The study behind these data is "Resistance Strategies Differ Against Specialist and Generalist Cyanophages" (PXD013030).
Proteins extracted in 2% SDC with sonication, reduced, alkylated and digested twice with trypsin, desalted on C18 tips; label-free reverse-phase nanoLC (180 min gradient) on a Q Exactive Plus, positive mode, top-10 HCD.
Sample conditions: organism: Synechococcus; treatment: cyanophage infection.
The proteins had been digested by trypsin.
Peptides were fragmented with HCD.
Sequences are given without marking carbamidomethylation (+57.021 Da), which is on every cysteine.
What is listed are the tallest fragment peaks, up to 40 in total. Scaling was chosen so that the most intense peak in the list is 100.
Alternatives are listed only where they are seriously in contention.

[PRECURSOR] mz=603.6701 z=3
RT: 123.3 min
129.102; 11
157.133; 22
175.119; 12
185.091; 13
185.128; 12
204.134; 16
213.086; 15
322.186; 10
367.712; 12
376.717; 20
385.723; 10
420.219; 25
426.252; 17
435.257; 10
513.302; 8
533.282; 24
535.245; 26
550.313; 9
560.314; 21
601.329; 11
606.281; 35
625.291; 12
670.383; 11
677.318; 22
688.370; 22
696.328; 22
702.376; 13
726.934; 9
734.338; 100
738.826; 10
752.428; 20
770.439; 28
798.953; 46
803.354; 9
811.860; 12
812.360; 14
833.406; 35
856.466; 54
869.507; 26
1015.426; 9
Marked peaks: 204.134: y2, 601.329: y7, 702.376: y8, 670.383: y14²⁺, 726.934: y15²⁺, 770.439: y16²⁺, 798.953: y17²⁺, 856.466: y18²⁺, 213.086: b2, 129.102: y1-H2O, 185.091: a2
Possible peptides: {"PDGSIARPTVLTGPSGVGK": "fairly confident"}
Precursor mass error: +5.1 ppm; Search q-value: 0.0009; Precursor neutral mass: 1807.988 Da; Specificity: one end was not made by the enzyme; Order taken from the database: A6-L11, G13-V17, G18-K19